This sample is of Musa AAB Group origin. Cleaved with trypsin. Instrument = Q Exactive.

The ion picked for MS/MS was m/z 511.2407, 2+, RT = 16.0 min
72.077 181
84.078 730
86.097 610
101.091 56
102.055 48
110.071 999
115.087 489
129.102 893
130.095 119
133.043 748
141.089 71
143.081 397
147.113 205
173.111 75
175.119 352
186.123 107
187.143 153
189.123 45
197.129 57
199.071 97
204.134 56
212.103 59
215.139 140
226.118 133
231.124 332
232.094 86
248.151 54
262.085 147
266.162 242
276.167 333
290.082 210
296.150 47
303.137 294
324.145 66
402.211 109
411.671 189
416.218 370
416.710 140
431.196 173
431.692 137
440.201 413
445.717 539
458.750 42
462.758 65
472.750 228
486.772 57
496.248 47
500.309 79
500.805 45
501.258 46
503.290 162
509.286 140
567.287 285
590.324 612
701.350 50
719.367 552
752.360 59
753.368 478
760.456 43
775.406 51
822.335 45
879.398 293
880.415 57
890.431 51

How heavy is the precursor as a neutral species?
Taking the proton mass 1.00728 off the m/z and then multiplying by 2 gives 1020.467 Da.

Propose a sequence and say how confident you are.
AAC(cam)ESSLQR - firm

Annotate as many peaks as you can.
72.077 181 unknown
84.078 730 unknown
86.097 610 imm. L/I
101.091 56 unknown
102.055 48 imm. E
110.071 999 unknown
115.087 489 a2+
129.102 893 unknown
130.095 119 unknown
133.043 748 imm. C(cam)
141.089 71 unknown
143.081 397 b2+
147.113 205 unknown
173.111 75 unknown
175.119 352 y1+
186.123 107 unknown
187.143 153 unknown
189.123 45 unknown
197.129 57 unknown
199.071 97 unknown
204.134 56 unknown
212.103 59 unknown
215.139 140 unknown
226.118 133 unknown
231.124 332 unknown
232.094 86 unknown
248.151 54 unknown
262.085 147 unknown
266.162 242 unknown
276.167 333 unknown
290.082 210 unknown
296.150 47 unknown
303.137 294 unknown
324.145 66 unknown
402.211 109 unknown
411.671 189 unknown
416.218 370 unknown
416.710 140 unknown
431.196 173 y7-H2O++
431.692 137 y7-NH3++
440.201 413 y7++
445.717 539 unknown
458.750 42 unknown
462.758 65 unknown
472.750 228 unknown
486.772 57 unknown
496.248 47 unknown
500.309 79 unknown
500.805 45 unknown
501.258 46 unknown
503.290 162 y4+
509.286 140 unknown
567.287 285 unknown
590.324 612 y5+
701.350 50 y6-H2O+
719.367 552 y6+
752.360 59 unknown
753.368 478 unknown
760.456 43 unknown
775.406 51 unknown
822.335 45 unknown
879.398 293 y7+
880.415 57 unknown
890.431 51 unknown

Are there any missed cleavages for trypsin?
None were missed.

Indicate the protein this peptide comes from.
(wild Malaysian banana) hypothetical protein (GSMUA_270910.1, A0A8D6ZYM9, Musa acuminata), residues 118 to 126; it is shared, with other genes numbering 1.